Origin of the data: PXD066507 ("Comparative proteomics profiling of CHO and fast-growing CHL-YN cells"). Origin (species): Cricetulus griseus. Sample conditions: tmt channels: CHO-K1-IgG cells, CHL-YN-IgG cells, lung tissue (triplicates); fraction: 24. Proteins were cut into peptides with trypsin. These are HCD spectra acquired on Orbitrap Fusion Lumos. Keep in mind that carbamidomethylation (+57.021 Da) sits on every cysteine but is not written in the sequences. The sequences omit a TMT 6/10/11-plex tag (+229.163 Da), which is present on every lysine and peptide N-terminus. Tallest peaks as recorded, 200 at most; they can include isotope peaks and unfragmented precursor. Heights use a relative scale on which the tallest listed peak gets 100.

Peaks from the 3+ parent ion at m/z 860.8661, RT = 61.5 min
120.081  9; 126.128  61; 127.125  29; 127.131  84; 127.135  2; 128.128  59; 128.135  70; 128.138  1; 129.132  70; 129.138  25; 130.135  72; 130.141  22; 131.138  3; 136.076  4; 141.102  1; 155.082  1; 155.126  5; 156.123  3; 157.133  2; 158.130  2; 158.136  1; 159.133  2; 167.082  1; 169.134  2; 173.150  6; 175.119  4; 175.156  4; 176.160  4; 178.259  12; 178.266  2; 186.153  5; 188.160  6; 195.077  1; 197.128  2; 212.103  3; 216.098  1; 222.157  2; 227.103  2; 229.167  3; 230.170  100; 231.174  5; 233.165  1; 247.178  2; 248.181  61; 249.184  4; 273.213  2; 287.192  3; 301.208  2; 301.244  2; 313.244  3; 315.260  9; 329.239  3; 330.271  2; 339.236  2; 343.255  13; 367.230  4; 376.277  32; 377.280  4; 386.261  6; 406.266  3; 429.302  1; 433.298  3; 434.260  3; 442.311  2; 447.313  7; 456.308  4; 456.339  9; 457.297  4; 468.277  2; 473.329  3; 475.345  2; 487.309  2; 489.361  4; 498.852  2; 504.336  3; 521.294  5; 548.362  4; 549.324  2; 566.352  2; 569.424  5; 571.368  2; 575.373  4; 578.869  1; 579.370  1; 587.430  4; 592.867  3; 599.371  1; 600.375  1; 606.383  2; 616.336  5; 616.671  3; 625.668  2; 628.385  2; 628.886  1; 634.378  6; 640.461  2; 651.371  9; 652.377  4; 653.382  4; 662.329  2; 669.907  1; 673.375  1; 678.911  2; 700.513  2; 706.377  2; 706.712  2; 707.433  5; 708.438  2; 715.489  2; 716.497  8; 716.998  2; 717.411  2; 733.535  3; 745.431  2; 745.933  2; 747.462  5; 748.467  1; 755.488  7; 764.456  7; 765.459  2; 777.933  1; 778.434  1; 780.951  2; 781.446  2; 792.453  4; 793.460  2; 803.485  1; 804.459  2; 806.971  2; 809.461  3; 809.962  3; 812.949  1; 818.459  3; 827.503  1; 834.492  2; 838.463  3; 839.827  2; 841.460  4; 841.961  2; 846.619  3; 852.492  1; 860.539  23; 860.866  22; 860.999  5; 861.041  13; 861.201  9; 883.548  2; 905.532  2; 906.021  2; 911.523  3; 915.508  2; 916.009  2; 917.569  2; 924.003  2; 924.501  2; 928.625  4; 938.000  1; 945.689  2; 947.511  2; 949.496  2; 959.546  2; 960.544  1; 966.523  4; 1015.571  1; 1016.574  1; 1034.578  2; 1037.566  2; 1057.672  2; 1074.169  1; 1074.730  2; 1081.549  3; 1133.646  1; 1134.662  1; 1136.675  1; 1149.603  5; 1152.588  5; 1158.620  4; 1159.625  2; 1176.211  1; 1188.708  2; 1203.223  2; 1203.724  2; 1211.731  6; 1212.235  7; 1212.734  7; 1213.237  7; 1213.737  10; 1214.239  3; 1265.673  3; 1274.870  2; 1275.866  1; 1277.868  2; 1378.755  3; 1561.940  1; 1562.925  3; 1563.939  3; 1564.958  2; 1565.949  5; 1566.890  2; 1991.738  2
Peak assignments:
intact tag: 230.170
reporter ion: 127.131
reporter ion: 130.135
reporter ion: 129.132
reporter ion: 128.135
reporter ion: 126.128
reporter ion: 128.128
y1: 376.277
reporter ion: 127.125
reporter ion: 129.138
reporter ion: 130.141
precursor 3+: 860.866
F immonium: 120.081
precursor 3+ isotope: 861.201
y6 2+: 716.497
b4: 634.378
b3: 521.294
b9: 1149.603
intact tag isotope: 231.174
b5: 747.462
y1 isotope: 377.280
reporter ion: 131.138
b1: 287.192
y2: 733.535
y3: 846.619
a2: 406.266
b11 2+: 818.459
b2: 434.260
b7: 905.532
a4: 606.383
y4: 945.689
b6: 834.492
y10 2+: 917.569
y6 2+ isotope: 716.998
b8: 1034.578
reporter ion: 127.135
y5: 1074.730
b5 isotope: 748.467
reporter ion: 128.138
y13 2+: 1074.169
Call: GFSLLSAEDKEVLKK
ID confidence: 99%
Alternative assignments: nothing close
Modified residues: only the fixed ones | Molecular formula: C107[13C]16H206N22[15N]4O32 | Mass error: +2.1 ppm | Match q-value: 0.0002 | Observed mass: 2579.576 Da | Residues whose order the peaks leave open: none